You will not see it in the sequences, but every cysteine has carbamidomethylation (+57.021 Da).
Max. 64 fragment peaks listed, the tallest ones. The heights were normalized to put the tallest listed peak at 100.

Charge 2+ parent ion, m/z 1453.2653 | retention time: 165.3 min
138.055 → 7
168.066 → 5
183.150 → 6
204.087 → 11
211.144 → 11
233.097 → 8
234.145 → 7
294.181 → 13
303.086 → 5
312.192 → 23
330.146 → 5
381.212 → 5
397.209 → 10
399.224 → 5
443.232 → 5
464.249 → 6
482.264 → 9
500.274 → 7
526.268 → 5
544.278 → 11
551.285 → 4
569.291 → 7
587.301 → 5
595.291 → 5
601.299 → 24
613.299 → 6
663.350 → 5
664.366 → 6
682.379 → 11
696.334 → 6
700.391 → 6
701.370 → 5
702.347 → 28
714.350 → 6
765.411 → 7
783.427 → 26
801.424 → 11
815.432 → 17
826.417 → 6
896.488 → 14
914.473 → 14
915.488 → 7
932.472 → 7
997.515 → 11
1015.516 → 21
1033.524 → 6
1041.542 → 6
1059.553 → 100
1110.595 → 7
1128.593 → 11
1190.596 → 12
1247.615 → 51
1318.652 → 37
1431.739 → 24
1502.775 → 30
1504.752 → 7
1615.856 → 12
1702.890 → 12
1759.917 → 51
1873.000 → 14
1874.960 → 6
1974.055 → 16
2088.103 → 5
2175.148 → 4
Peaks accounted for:
- y2 +SK, 234.15
- y3 +Y, 397.21
- y5 +GF, 601.30
- y6 +T, 702.35
- y7 +L, 815.43
- y9 +PF, 1059.55
- y10 +M, 1190.60
- y11 +G, 1247.62
- y12 +A, 1318.65
- y13 +L, 1431.74
- y14 +A, 1502.78
- y15 +L, 1615.86
- y16 +S, 1702.89
- y17 +G, 1759.92
- y18 +I, 1873.00
- y19 +T, 1974.06
- b2 +TM, 233.10
- b3 +P, 330.15
- b4 +L, 443.23
- b5 +T, 544.28
- b9, 932.47
- b10 +T, 1033.52
- y9-H2O, 1041.54
- b5-H2O, 526.27
- b6-H2O, 613.30
- b7-H2O, 714.35
- b9-H2O, 914.47
- b10-H2O, 1015.52
- b11-H2O, 1128.59
- internal PL-CO, 183.15
- internal PL, 211.14
- internal PLT-H2O, 294.18
- internal PLT, 312.19
- internal PLTS, 399.22
- internal PLTST, 500.27
- internal PLTSTS, 587.30
- internal PFLTGF, 663.35
Proposed sequence: TMPLTSTSLTIGSLALAGMPFLTGFYSK
How sure: 99%
PTMs: none
Error: +4.9 ppm
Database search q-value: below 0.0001
Source protein: NADH-ubiquinone oxidoreductase chain 5 (MT-ND5, P03915)
Organism: Homo sapiens
Measured neutral mass: 2904.516 Da
Order taken from the database: T1-M2, S6-L9, P20-F21, G24-F25, S27-K28

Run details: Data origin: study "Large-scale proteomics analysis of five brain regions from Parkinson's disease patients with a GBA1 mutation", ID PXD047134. The sample material stems from Homo sapiens. Recorded for this sample: material: brain tissue; clinical group: idiopathic Parkinson's disease. Peptides were generated by digestion with trypsin. For these measurements the instrument was Q Exactive HF and fragmentation was done by HCD.